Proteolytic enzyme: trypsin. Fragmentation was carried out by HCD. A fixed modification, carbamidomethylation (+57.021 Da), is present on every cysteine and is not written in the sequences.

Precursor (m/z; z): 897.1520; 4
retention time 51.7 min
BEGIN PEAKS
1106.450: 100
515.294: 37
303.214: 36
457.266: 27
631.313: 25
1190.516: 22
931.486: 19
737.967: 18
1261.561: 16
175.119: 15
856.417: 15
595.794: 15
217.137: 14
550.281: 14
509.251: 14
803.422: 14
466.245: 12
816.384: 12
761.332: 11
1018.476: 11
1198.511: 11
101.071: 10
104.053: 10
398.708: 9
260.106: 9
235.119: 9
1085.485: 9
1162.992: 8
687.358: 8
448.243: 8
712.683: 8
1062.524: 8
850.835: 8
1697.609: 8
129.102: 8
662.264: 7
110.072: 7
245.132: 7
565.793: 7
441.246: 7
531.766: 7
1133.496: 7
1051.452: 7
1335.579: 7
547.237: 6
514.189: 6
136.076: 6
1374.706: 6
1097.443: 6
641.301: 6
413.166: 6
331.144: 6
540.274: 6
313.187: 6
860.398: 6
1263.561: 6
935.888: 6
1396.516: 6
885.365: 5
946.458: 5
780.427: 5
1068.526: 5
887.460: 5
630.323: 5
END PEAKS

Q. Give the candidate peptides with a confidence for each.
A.
- MLPHAPGVQMQAIPEDAVHEDSGDEDGEDPDKR (99%)

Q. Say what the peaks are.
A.
Imm-Q 101.07
Imm-M 104.05
Imm-H 110.07
y1 175.12
a2 217.14
int. PH 235.12
b2 245.13
int. QM 260.11
y2 303.21
int. QAI 313.19
int. MQA 331.14
int. PEDA 413.17
b9(2+) 466.25
y4 515.29
b10(2+) 531.77
b5 550.28
b11(2+) 595.79
y5 630.32
b12(2+) 631.31
y20(3+) 737.97
b8 803.42
y7 816.38
y15(2+) 850.84
b9 931.49
y17(2+) 935.89
b10 1062.52
y20-H2O(2+) 1097.44
y20(2+) 1106.45
y21(2+) 1162.99
y22(2+) 1198.51
b13 1374.71

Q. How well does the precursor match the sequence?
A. The m/z calculates to 897.1519, so the error is +0.1 ppm.

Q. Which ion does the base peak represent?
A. It is y20(2+) at m/z 1106.450: the last 20 residues (PEDAVHEDSGDEDGEDPDKR), charge 2+.

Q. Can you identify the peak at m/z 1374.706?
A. m/z: 1374.706 | Ion: b13 | Description: the first 13 residues (MLPHAPGVQMQAI), charge 1+

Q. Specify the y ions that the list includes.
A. y1, y2, y4, y5, y7, y15, y17, y20, y21 and y22.